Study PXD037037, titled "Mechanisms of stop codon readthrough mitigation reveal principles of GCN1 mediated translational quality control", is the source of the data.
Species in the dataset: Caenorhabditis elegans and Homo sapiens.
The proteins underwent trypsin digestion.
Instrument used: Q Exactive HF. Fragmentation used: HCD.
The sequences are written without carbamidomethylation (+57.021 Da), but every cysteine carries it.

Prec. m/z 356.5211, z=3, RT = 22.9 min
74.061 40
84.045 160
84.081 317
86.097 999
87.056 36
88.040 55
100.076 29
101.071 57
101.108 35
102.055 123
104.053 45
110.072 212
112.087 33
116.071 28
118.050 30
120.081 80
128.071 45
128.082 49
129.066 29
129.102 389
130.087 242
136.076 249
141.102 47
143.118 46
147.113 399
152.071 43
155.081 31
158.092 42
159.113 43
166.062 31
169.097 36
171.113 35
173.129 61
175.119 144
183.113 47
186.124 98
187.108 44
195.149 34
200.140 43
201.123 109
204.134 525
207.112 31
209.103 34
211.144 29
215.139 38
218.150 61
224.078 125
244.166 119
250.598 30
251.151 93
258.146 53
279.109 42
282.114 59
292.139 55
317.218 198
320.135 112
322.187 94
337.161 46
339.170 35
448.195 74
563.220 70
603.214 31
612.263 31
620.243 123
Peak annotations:
  147.113 y1
  74.061 y1²⁺
  204.134 y2
  317.218 y3
  159.113 y3²⁺
  244.166 y5²⁺
  129.102 y1-H2O
  130.087 y1-NH3
  186.124 y2-H2O
  187.108 y2-NH3
  320.135 b3-H2O
  448.195 b4-H2O
  563.220 b5-H2O
  282.114 b5-H2O²⁺
  620.243 b6-H2O
  102.055 a1
  143.118 GL-CO internal
  171.113 GL internal
  209.103 AH internal
  337.161 AHQ internal
  84.045 imm E-H2O
  84.081 imm K-NH3
  86.097 imm L/I
  88.040 imm D
  101.071 imm Q
  101.108 imm K
  110.072 imm H
Match: EAHQDGLIGK
Estimated confidence: 0.90
PTMs: none
Formula: C45H74N14O16
Explained intensity: 69%
Bond coverage: 4 of 9